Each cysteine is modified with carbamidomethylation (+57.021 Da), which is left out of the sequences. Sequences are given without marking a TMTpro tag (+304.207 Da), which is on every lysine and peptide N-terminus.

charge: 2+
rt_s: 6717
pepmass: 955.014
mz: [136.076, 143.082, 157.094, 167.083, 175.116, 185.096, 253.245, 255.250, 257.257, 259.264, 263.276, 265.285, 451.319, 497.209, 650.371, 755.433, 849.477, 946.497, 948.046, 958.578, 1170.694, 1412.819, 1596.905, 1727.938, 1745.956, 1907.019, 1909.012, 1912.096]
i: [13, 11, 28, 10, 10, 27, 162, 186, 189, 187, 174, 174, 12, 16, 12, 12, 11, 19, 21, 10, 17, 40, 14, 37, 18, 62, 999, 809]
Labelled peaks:
y4 497.209
b8 1170.694
b9^2+ 650.371
b10 1412.819
b11^2+ 755.433
b12 1596.905
b13 1727.938
parent-NH3^2+ 946.497
parent 1909.012
imm(Y) 136.076
Top candidate: VLSRPNAQELPSMY
Conf.: 0.90
Also possible: none found
PTMs: only the fixed ones
Chemical formula: C78[13C]7H138N20[15N]2O25S
Explained intensity: 36%
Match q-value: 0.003
Measured neutral mass: 1908.013 Da
Cleavage: one end was not made by the enzyme
Residues whose order the peaks leave open: V1-Q8

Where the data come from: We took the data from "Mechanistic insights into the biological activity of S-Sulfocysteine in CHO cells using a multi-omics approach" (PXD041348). Source organism: Cricetulus griseus. Recorded for this sample: run type: fraction series; strain: CHO-K1 GS; material: cells; extract: tryptic peptides, high pH reversed-phase fraction; fraction: fraction 3. Protein digestion was performed with trypsin. Which instrument? timsTOF Pro.